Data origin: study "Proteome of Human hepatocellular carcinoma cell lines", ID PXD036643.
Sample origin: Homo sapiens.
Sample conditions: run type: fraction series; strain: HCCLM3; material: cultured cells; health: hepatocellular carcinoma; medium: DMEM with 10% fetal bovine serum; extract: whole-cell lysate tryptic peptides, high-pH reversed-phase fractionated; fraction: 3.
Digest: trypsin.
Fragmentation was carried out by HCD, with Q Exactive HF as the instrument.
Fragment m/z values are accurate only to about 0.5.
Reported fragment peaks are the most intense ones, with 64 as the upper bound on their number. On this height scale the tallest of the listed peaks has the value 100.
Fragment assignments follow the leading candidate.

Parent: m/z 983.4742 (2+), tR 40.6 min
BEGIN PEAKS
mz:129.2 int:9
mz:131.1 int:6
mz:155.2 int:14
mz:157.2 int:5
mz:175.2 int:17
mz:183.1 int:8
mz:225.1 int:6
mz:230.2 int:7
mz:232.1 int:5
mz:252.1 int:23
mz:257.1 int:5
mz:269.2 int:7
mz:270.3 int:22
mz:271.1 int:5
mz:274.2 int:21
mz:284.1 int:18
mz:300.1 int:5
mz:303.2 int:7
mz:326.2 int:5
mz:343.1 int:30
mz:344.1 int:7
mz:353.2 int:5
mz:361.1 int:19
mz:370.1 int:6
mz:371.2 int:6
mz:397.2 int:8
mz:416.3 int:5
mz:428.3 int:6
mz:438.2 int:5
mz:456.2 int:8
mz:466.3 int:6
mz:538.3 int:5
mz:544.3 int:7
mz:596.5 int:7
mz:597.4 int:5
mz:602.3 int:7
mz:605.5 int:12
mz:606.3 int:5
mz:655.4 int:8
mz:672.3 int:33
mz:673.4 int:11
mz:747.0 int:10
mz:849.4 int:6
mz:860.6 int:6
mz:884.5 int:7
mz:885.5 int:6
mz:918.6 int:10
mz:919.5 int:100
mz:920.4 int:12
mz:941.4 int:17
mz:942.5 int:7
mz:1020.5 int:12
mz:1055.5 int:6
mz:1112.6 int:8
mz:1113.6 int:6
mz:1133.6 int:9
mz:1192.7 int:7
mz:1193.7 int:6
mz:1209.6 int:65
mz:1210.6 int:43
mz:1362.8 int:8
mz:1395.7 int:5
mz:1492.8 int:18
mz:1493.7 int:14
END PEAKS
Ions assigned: y1-H2O+ = 157.2 | y1+ = 175.2 | b2-NH3+ = 257.1 | b2+ = 274.2 | y2+ = 303.2 | b3-H2O+ = 343.1 | b3+ = 361.1 | y3+ = 416.3 | b4-H2O+ = 456.2 | y4+ = 544.3 | y11++ = 605.5 | y5+ = 672.3 | y5+ iso1 = 673.4 | y14++ = 747.0 | y7+ = 884.5 | y8+ = 941.4 | y8+ iso1 = 942.5 | y9+ = 1055.5 | y10+ = 1112.6 | y10+ iso1 = 1113.6 | y11+ = 1209.6 | y11+ iso1 = 1210.6 | y13+ = 1395.7 | y14+ = 1492.8 | y14+ iso1 = 1493.7
Assignment: LC[Carbamidomethyl]SLPGEPGNGPDQQLQR, 0.99
Chemical formula: C81H132N26O29S | Monoisotopic mass: 1964.9374 Da | Matched intensity: 49% | Cleavages seen: 14 of 17 | Taxon: Homo sapiens | Cleavage: one end was not made by the enzyme | Residues the ladder does not order: L1-C2, G6-E7, P12-D13